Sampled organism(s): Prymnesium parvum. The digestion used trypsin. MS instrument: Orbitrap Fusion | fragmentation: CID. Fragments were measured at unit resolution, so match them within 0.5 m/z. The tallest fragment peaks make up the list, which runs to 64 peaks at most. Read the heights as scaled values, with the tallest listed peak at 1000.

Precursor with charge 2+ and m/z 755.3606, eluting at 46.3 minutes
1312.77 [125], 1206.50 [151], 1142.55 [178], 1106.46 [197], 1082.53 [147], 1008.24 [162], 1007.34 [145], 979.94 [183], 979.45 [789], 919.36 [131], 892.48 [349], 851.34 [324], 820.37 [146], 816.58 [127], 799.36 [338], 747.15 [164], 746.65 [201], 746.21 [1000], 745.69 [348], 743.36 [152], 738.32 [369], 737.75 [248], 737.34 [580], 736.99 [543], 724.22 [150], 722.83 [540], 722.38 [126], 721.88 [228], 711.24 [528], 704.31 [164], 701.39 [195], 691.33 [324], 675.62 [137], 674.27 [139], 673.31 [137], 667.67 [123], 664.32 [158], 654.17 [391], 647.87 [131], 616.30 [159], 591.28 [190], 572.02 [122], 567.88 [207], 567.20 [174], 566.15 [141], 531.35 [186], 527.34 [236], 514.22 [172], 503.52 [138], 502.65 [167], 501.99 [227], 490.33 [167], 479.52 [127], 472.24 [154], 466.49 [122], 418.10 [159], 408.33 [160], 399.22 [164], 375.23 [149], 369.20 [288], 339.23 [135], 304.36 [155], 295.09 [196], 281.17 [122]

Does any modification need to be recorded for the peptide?
Yes, modified as follows: oxidation on M8.

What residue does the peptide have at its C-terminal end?
Arginine [R].

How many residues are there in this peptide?
The peptide is 13 residues long.

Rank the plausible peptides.
1. TTTNIQIM[Oxidation]TDAER 99%

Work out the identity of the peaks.
375.23 -> y3, 591.28 -> y5, 738.32 -> y6, 851.34 -> y7, 979.45 -> y8, 654.17 -> y11++, 418.10 -> b4, 531.35 -> b5, 919.36 -> b8, 472.24 -> y4-H2O, 514.22 -> b5-NH3, 490.33 -> y4 or y8++, 1206.50 -> y10 or b11, 746.21 -> precursor-H2O++

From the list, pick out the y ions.
y3, y5, y6, y7, y8 and y11.

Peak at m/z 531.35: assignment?
m/z 531.35: b5, the first 5 residues (TTTNI), charge 1+.

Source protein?
Signal recognition particle subunit SRP72 (AB1Y20_009871, A0AB34K233), residues 606 to 618.